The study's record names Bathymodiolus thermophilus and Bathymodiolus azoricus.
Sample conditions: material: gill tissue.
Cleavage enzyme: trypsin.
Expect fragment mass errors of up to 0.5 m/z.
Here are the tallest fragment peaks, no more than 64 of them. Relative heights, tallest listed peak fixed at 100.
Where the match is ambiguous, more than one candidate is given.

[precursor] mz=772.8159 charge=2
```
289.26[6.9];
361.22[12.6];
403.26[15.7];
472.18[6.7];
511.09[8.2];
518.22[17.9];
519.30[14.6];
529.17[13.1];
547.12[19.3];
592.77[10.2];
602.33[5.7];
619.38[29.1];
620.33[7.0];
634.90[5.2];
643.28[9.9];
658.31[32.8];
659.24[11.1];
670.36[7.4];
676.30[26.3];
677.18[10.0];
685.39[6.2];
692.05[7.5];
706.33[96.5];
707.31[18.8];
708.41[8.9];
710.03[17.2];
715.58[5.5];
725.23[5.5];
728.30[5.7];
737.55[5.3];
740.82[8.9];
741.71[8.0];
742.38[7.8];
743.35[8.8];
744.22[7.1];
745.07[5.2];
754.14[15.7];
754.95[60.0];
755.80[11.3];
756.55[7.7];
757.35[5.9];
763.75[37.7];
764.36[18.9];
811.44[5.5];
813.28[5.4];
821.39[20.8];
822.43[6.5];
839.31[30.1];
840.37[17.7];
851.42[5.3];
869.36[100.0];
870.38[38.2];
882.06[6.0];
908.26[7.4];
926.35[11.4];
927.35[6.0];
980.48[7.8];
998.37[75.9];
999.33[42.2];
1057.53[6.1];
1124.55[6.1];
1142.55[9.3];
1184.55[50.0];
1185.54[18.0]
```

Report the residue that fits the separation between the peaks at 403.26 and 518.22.
gap=114.96; residue=aspartate (D); residue mass=115.03

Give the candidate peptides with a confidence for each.
SGDTWEYSTDGGNR (prob. 0.99)

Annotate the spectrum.
y2: 289.26
y4: 403.26
y5: 518.22
y6: 619.38
y7: 706.33
y8: 869.36
y9: 998.37
y10: 1184.55
y10^2: 592.77
y11^2: 643.28
b4: 361.22
b5: 547.12
b6: 676.30
b7: 839.31
b8: 926.35
b10: 1142.55
y6-NH3: 602.33
y8-H2O: 851.42
y9-H2O: 980.48
b5-H2O: 529.17
b6-H2O: 658.31
b7-H2O: 821.39
b8-H2O: 908.26
b10-H2O: 1124.55
a7: 811.44
p-H2O^2: 763.75
y6 isotope: 620.33
b6-H2O isotope: 659.24
b6 isotope: 677.18
y7 isotope: 707.31
b7-H2O isotope: 822.43
b7 isotope: 840.37
y8 isotope: 870.38
b8 isotope: 927.35
y9 isotope: 999.33
y10 isotope: 1185.54

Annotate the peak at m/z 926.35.
m/z 926.35 = b8; the first 8 residues (SGDTWEYS), charge 1+.

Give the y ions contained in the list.
y2, y4, y5, y6, y7, y8, y9, y10 and y11.